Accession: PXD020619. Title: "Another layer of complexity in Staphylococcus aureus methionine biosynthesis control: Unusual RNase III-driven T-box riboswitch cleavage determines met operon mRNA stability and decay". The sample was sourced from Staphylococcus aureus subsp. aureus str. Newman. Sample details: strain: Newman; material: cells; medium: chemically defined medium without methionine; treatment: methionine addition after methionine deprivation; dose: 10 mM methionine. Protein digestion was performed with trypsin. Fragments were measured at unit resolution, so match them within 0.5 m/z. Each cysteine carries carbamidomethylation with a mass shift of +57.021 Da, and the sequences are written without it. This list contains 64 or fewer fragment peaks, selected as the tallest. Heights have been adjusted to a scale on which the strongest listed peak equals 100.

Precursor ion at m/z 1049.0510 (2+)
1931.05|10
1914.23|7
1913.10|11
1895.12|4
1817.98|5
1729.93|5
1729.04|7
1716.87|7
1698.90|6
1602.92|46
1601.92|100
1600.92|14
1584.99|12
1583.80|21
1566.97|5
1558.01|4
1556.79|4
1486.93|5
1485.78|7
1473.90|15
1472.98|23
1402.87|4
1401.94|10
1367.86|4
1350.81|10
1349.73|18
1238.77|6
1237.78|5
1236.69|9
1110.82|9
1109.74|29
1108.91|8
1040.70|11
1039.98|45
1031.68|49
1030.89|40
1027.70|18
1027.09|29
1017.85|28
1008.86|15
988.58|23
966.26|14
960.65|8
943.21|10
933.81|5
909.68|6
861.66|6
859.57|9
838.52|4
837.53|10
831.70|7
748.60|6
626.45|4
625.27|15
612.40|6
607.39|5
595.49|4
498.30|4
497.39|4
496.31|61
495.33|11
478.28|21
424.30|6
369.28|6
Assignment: R(+10)ITDEAYETFLK(+8)NEIAR(+10), 0.99
Modifications: a heavy SILAC label on R1, a heavy SILAC label on K12 and a heavy SILAC label on R17
Molecular formula: C73[13C]18H145N15[15N]10O30
Error: -1.1 ppm
Share of listed intensity explained: 67%
Bonds covered: 14 of 16
Source protein: 5-methyltetrahydropteroyltriglutamate--homocysteine methyltransferase (metE, A6QE38)
Position in protein: 440-456
Organism: Staphylococcus aureus
Order not fixed by the main ion series: N13-E14, I15-A16
Peak labels:
1931.05|10 y16
1914.23|7 b16 isotope
1913.10|11 b16
1895.12|4 b16-H2O
1817.98|5 y15
1729.93|5 b14 isotope
1729.04|7 b14
1716.87|7 y14
1698.90|6 y14-H2O
1602.92|46 y13 isotope
1601.92|100 y13
1600.92|14 unassigned
1584.99|12 unassigned
1583.80|21 unassigned
1566.97|5 unassigned
1558.01|4 unassigned
1556.79|4 unassigned
1486.93|5 b12 isotope
1485.78|7 b12
1473.90|15 y12 isotope
1472.98|23 y12
1402.87|4 y11 isotope
1401.94|10 y11
1367.86|4 unassigned
1350.81|10 b11 isotope
1349.73|18 b11
1238.77|6 y10
1237.78|5 b10 isotope
1236.69|9 b10
1110.82|9 y9 isotope
1109.74|29 y9
1108.91|8 unassigned
1040.70|11 unassigned
1039.98|45 precursor-H2O 2+
1031.68|49 unassigned
1030.89|40 unassigned
1027.70|18 unassigned
1027.09|29 unassigned
1017.85|28 unassigned
1008.86|15 y8
988.58|23 b8
966.26|14 y16 2+
960.65|8 a8
943.21|10 unassigned
933.81|5 unassigned
909.68|6 y15 2+
861.66|6 y7
859.57|9 b7
838.52|4 unassigned
837.53|10 unassigned
831.70|7 unassigned
748.60|6 y6
626.45|4 b5 isotope
625.27|15 b5
612.40|6 y5
607.39|5 b5-H2O
595.49|4 y5-NH3
498.30|4 unassigned
497.39|4 b4 isotope
496.31|61 b4
495.33|11 unassigned
478.28|21 b4-H2O
424.30|6 unassigned
369.28|6 y3